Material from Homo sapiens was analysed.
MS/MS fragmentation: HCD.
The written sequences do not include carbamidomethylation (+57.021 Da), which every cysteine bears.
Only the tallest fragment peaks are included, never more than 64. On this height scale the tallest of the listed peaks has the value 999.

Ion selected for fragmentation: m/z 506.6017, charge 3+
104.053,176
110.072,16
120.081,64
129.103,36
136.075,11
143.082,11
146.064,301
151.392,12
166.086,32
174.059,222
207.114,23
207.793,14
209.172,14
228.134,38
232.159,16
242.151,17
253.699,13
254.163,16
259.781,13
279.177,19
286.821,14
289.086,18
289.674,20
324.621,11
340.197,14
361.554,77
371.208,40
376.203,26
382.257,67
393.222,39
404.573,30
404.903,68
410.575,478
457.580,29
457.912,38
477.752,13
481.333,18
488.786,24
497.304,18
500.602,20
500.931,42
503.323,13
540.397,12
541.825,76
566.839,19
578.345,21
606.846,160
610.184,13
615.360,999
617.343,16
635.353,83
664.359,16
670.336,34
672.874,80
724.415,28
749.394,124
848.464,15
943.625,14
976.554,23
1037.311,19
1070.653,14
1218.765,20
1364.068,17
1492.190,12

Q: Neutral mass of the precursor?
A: In daltons, 1516.783, from (m/z − 1.00728) × 3.

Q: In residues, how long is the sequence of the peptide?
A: Its length is 12 residues.

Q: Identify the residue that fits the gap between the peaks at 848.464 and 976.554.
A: That is a gap of 128.090, so it matches lysine (K) (residue mass 128.095).

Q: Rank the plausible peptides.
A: [Acetyl]-MDPRKVNELRAF
Certainty: very high, 99%

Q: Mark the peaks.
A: 615.360 = y10 2+; 410.575 = y10 3+; 146.064 = a1; 174.059 = b1; 104.053 = M immonium; 606.846 = y10-NH3 2+; 749.394 = y6; 635.353 = y5; 672.874 = y11 2+; 382.257 = int(PRK); 120.081 = F immonium; 500.931 = precursor-NH3 3+; 393.222 = y3; 670.336 = b5; 166.086 = y1; 724.415 = int(PRKVNE); 488.786 = y8 2+; 976.554 = y8; 500.602 = precursor-H2O 3+; 566.839 = y9 2+; 289.086 = b2; 617.343 = y5-H2O; 254.163 = int(PR); 664.359 = y11-NH3 2+; 848.464 = y7